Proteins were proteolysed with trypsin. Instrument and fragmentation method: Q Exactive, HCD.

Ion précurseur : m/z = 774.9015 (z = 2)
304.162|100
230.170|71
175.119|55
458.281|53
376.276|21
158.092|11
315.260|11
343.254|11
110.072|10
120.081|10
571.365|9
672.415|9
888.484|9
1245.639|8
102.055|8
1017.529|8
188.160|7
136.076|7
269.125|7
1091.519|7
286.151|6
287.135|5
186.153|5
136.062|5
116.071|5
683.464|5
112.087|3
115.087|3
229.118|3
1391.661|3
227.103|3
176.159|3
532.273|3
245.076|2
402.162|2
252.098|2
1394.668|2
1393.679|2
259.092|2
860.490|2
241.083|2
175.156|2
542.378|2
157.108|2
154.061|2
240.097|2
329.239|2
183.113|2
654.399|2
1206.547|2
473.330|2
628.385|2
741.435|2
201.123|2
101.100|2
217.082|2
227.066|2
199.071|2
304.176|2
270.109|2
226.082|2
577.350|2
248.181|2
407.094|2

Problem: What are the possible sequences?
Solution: [TMT6plex]-LDLTSEELDER (99%)

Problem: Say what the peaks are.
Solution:
175.119  y1+
304.162  y2+
532.273  y4+
1091.519  y9+
1206.547  y10+
343.254  b1+
458.281  b2+
571.365  b3+
672.415  b4+
888.484  b6+
1017.529  b7+
1245.639  b9+
157.108  y1-H2O+
158.092  y1-NH3+
286.151  y2-H2O+
287.135  y2-NH3+
402.162  y3-NH3+
654.399  b4-H2O+
741.435  b5-H2O+
315.260  a1+
860.490  a6+
199.071  SE-H2O internal
201.123  DL-CO internal
217.082  SE internal
227.066  DE-H2O internal
229.118  DL internal
241.083  EE-H2O internal
245.076  DE internal
259.092  EE internal
102.055  imm E
112.087  imm R-NH3
230.170  whole tag

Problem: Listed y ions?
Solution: y1, y2, y4, y9 and y10.

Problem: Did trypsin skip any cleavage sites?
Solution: None present.

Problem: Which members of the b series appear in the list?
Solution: b1, b2, b3, b4, b6, b7 and b9.